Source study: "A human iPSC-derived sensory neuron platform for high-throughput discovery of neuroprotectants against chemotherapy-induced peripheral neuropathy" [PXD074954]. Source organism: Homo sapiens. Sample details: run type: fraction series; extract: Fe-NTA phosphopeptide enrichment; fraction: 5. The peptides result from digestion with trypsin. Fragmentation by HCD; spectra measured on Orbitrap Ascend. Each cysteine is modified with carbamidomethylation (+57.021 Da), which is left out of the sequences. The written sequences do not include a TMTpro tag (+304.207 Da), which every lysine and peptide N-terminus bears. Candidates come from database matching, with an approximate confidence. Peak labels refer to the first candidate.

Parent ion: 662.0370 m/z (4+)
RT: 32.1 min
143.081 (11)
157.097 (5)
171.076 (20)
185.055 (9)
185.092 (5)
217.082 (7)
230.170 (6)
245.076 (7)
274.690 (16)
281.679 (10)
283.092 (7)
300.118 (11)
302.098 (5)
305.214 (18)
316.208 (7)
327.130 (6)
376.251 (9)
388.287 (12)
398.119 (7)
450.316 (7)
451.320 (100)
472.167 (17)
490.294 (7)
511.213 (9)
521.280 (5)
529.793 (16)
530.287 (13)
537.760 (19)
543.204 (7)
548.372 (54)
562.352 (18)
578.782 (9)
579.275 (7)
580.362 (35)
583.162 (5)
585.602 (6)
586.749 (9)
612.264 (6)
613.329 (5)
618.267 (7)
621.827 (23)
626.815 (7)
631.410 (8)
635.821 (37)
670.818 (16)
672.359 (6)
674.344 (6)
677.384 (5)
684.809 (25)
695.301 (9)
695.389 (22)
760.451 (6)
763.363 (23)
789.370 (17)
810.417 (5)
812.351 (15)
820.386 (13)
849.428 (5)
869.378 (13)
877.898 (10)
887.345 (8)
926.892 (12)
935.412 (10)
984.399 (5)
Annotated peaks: 451.320 (y1 +K); 580.362 (y2 +E); 695.389 (y3 +D); 810.417 (y4 +D); 376.251 (b1 +A); 490.294 (b2 +N); 887.345 (b5 +S[Phospho]DD); 586.749 (b7++ +ER); 684.809 (b9++ +PV); 562.352 (y2-H2O); 281.679 (y2-H2O++); 677.384 (y3-H2O); 674.344 (b4-H3PO4); 789.370 (b5-H3PO4); 537.760 (b7-H3PO4++); 635.821 (b9-H3PO4++); 812.351 (b12-H3PO4++); 869.378 (b13-H3PO4++); 926.892 (b14-H3PO4++); 984.399 (b15-H3PO4++); 217.082 (int(DE-CO)); 245.076 (int(DE)); 305.214 (whole tag)
Likeliest peptide: ANS[Phospho]DDERPVAS[Phospho]DNDDEK
Probability: 99%
Modifications: phosphorylation on S3 and phosphorylation on S11; Molecular formula: C88[13C]14H165N25[15N]4O48P2; Matched intensity: 48%; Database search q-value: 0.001; Taxon: Homo sapiens; Measured neutral mass: 2644.119 Da; Residues whose order the peaks leave open: S3-D5, E6-R7, P8-V9, A10-N13